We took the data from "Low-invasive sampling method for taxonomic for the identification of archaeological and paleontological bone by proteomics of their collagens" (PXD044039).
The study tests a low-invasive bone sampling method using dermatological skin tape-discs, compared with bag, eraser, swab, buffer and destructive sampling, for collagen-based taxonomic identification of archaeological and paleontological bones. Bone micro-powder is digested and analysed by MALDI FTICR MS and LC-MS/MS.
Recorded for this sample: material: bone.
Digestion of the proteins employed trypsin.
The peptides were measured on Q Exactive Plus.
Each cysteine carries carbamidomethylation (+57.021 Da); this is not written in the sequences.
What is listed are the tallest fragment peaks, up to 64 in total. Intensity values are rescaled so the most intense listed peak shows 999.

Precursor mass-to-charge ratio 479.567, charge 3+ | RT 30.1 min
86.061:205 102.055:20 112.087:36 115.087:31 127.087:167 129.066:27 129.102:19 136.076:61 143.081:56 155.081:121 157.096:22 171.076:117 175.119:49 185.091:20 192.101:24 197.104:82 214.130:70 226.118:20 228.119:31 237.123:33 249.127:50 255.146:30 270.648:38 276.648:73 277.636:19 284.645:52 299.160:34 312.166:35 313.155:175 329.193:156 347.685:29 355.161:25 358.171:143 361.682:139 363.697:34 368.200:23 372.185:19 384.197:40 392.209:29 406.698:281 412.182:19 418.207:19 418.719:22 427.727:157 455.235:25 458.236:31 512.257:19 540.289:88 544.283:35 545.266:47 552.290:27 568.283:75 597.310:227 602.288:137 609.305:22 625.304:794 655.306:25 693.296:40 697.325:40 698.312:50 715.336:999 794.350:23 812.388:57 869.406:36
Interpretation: GEQGVPGPP(+15.99)GP(+15.99)SGP(+15.99)R
Confidence: 0.40
Neutral mass: 1435.679 Da
Explained peaks:
imm E: 102.055
imm R-NH3: 112.087
internal PG-CO: 127.087
internal GV-CO: 129.102
y2-NH3++: 136.076
internal P(+15.99)G-CO: 143.081
internal PG: 155.081
internal GV: 157.096
internal P(+15.99)G: 171.076
y1: 175.119
y7++: 358.171
y8++: 406.698
y5: 545.266
y6: 602.288
y7-H2O: 697.325
y7-NH3: 698.312
y7: 715.336
y8: 812.388
y9: 869.406